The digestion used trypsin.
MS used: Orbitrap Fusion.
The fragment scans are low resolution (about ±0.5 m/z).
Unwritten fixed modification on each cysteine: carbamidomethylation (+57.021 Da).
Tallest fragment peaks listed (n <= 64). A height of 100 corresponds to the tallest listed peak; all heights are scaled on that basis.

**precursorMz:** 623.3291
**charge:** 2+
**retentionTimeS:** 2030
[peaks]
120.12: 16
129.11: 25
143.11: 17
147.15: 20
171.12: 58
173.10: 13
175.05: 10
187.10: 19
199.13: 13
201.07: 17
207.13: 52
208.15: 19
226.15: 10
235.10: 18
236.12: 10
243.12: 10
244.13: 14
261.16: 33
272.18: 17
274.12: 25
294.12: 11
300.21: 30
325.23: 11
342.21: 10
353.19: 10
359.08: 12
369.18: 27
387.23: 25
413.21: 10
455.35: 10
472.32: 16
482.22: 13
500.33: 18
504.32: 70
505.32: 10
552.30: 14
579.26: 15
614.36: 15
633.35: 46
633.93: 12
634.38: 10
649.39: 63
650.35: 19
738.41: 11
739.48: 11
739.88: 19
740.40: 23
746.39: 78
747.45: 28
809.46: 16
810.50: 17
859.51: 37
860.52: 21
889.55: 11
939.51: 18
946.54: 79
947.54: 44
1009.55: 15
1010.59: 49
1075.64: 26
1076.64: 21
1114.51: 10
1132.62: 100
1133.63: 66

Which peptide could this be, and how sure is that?
IGESLLEGWNK, confident

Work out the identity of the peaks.
129.11 (y1-H2O), 143.11 (a2), 147.15 (y1), 171.12 (b2), 243.12 (y2-H2O), 244.13 (y2-NH3), 261.16 (y2), 272.18 (a3), 300.21 (b3), 369.18 (b4-H2O), 387.23 (b4), 472.32 (a5), 482.22 (b5-H2O), 500.33 (b5), 504.32 (y4), 505.32 (y4 13C), 614.36 (p-H2O^2), 633.35 (y5), 746.39 (y6), 747.45 (y6 13C), 859.51 (y7), 860.52 (y7 13C), 946.54 (y8), 947.54 (y8 13C), 1075.64 (y9), 1076.64 (y9 13C), 1132.62 (y10), 1133.63 (y10 13C)

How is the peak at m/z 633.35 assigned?
For m/z 633.35, the assignment is y5: the last 5 residues (EGWNK), charge 1+.

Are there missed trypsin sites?
Zero.

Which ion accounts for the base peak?
m/z 1132.62 is identified as y10, representing the last 10 residues (GESLLEGWNK), charge 1+.